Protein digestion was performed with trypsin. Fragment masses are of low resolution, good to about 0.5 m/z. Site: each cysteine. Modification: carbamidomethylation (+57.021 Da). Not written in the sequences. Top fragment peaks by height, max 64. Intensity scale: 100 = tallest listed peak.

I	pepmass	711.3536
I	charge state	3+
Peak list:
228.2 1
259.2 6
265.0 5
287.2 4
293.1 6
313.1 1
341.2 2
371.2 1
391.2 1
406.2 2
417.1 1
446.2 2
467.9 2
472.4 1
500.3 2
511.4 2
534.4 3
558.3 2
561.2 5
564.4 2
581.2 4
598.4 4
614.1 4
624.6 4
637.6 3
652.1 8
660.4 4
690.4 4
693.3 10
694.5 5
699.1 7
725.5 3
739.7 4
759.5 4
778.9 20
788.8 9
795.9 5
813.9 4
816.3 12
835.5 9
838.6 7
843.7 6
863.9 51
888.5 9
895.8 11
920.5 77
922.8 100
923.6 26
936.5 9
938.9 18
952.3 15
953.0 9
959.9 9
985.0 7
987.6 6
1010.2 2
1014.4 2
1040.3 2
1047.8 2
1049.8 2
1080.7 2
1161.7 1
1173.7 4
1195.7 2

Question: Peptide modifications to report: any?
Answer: Reportable modification: yes; a heavy SILAC label on K19.

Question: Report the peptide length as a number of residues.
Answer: Length: 19 residues.

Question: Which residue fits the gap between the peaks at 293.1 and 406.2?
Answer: Gap: 113.1 | Match: leucine or isoleucine (L/I) | Residue mass: 113.1

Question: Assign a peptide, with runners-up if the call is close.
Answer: YEIGLFDVSHMGEIEVTGK(+8) - 99%

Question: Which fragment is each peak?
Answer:
1195.7 → y11
598.4 → y11++
778.9 → y14++
835.5 → y15++
863.9 → y16++
920.5 → y17++
985.0 → y18++
293.1 → b2
406.2 → b3
581.2 → b10++
952.3 → b17-H2O++
265.0 → a2

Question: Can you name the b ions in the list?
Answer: b2, b3 and b10.

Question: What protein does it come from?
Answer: Aminomethyltransferase (gcvT, A6QH81), residues 45 to 63.

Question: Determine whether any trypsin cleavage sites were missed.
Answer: No site was missed.

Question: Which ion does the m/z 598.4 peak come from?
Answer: Identity of m/z 598.4: y11++ - the last 11 residues (SHMGEIEVTGK), charge 2+.